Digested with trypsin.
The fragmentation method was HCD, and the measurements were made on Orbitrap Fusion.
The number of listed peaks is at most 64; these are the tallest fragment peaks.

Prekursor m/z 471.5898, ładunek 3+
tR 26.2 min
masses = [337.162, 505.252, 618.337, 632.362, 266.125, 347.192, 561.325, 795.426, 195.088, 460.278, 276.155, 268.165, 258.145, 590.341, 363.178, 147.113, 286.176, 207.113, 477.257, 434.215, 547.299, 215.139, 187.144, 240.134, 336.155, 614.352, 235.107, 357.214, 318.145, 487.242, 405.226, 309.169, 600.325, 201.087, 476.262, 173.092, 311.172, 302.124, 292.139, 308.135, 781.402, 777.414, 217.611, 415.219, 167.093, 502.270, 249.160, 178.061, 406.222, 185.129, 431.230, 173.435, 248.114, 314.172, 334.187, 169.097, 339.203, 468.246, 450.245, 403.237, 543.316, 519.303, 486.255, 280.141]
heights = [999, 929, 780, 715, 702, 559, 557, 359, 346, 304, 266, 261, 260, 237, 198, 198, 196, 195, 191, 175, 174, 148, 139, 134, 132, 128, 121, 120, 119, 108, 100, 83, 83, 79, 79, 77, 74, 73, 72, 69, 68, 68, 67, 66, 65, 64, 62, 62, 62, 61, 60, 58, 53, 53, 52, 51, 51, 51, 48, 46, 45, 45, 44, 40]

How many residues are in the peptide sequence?
14 residues.

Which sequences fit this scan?
GHAAPALYATLAEK [firm, 99%]

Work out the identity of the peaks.
y1 (147.113), a2 (167.093), int. AP (169.097), int. AT (173.092), int. AL (185.129), int. TL-CO (187.144), b2 (195.088), int. AE (201.087), int. YA-CO (207.113), int. TL (215.139), b5²⁺ (217.611), int. YA (235.107), int. AAP (240.134), b3-H2O (248.114), y2-H2O (258.145), b3 (266.125), int. ATL-H2O (268.165), y2 (276.155), int. HAA (280.141), int. ATL (286.176), a4 (309.169), int. AAPA (311.172), int. LAE (314.172), int. YAT-H2O (318.145), int. YAT (336.155), b4 (337.162), y3 (347.192), int. ATLA (357.214), a5 (406.222), int. TLAE (415.219), b5 (434.215), y4 (460.278), b10-H2O²⁺ (468.246), a6 (477.257), b6-H2O (487.242), b6 (505.252), y5-H2O (543.316), y5 (561.325), a7 (590.341), b7-H2O (600.325), y6-H2O (614.352), b7 (618.337), y6 (632.362), y7-H2O (777.414), b8 (781.402), y7 (795.426)

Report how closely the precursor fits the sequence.
The m/z calculates to 471.5893, so the error is +1.1 ppm.

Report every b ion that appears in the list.
b2, b3, b4, b5, b6, b7 and b8.

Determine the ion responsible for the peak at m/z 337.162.
The peak at m/z 337.162 is assigned to b4, which represents the first 4 residues (GHAA), charge 1+.